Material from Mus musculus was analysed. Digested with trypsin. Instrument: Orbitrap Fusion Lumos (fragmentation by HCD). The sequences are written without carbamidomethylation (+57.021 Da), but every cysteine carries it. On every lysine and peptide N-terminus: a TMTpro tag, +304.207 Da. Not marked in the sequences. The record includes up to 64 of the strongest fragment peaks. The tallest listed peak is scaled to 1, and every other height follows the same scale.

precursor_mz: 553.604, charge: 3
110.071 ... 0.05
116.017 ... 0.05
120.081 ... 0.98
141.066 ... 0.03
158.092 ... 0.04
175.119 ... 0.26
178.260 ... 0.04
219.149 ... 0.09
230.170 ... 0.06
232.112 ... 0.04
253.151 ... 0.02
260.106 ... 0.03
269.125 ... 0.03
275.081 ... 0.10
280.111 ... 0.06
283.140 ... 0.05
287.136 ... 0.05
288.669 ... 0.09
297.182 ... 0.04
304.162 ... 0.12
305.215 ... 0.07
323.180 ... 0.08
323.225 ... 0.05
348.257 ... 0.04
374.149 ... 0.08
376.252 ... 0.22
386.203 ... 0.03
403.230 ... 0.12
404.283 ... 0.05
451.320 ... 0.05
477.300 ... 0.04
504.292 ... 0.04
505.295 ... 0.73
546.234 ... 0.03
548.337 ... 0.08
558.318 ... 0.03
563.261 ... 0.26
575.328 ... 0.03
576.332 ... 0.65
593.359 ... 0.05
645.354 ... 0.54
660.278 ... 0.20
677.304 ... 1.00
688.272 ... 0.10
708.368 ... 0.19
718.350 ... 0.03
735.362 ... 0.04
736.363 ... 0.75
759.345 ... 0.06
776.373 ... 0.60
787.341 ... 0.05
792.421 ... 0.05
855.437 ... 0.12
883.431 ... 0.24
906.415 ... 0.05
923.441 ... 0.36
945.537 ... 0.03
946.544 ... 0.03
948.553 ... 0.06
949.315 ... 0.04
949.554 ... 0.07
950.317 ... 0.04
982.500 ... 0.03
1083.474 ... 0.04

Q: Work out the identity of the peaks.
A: 175.119: y1, 304.162: y2, 403.230: y3, 563.261: y4, 677.304: y5, 776.373: y6, 923.441: y7, 1083.474: y8, 376.252: b1, 505.295: b2, 576.332: b3, 736.363: b4, 883.431: b5, 982.500: b6, 158.092: y1-NH3, 287.136: y2-NH3, 386.203: y3-NH3, 546.234: y4-NH3, 660.278: y5-NH3, 759.345: y6-NH3, 906.415: y7-NH3, 558.318: b3-H2O, 718.350: b4-H2O, 348.257: a1, 477.300: a2, 548.337: a3, 708.368: a4, 855.437: a5, 232.112: int CV-CO, 260.106: int CV, 275.081: int NC, 374.149: int VNC, 120.081: immonium F, 305.215: whole tag

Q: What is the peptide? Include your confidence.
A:
#1 AEACFVNCVER (confidence 0.99)

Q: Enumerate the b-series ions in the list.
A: b1, b2, b3, b4, b5 and b6.

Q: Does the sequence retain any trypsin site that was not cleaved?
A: No site was missed.

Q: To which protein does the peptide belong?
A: Mitochondrial import inner membrane translocase subunit Tim8 A (Timm8a1, Q9WVA2), residues 59 to 69.